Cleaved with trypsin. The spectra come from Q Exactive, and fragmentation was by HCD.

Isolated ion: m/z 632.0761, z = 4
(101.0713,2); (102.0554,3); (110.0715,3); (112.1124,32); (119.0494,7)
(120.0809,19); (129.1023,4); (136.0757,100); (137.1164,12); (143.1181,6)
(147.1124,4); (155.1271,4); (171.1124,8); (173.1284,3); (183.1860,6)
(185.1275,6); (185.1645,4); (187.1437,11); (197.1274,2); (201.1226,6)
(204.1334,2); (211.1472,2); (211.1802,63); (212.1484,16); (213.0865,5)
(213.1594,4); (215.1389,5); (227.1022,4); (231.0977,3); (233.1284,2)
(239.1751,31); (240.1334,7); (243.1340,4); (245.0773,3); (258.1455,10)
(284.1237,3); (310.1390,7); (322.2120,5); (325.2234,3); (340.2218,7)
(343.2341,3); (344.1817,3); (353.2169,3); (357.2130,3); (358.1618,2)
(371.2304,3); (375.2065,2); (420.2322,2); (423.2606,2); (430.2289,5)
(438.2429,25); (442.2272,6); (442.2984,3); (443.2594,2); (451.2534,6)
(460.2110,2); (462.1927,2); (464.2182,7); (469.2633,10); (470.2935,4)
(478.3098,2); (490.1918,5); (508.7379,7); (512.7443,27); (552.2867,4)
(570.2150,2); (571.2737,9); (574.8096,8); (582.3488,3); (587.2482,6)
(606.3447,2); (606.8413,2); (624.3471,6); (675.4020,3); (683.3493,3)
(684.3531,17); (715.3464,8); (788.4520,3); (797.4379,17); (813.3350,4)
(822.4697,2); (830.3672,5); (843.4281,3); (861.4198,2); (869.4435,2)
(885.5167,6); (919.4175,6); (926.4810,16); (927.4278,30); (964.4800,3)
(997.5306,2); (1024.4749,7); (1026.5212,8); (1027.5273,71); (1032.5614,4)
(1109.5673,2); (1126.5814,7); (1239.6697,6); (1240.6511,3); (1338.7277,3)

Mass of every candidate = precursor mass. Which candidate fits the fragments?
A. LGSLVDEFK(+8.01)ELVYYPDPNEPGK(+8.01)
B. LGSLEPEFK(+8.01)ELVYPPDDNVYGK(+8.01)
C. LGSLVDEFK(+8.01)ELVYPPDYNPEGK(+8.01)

Chosen: C (LGSLVDEFK(+8.01)ELVYPPDYNPEGK(+8.01)). Matched ions (b and y): 15 for A, 7 for B and 19 for C.

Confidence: 0.99
Assigned peaks:
102.0554 E immonium
120.0809 F immonium
136.0757 Y immonium
137.1164 y1-H2O+
143.1181 a2+
155.1271 y1+
171.1124 b2+
212.1484 y2+
240.1334 b3-H2O+
258.1455 b3+
284.1237 int(PEG)
310.1390 int(PPD)
343.2341 a4+
353.2169 b4-H2O+
357.2130 int(GSLV)
371.2304 b4+
420.2322 y4-H2O+
438.2429 y4+
442.2984 a5+
464.2182 y8++
470.2935 b5+
478.3098 int(K(+8.01)ELV)
490.1918 int(PDYN)
512.7443 y9++
552.2867 y5+
587.2482 int(PPDYN)
715.3464 y6+
813.3350 y7-NH3+
830.3672 y7+
843.4281 b8-H2O+
861.4198 b8+
927.4278 y8+
997.5306 b9+
1024.4749 y9+
1109.5673 b10-NH3+
1126.5814 b10+
1239.6697 b11+
1338.7277 b12+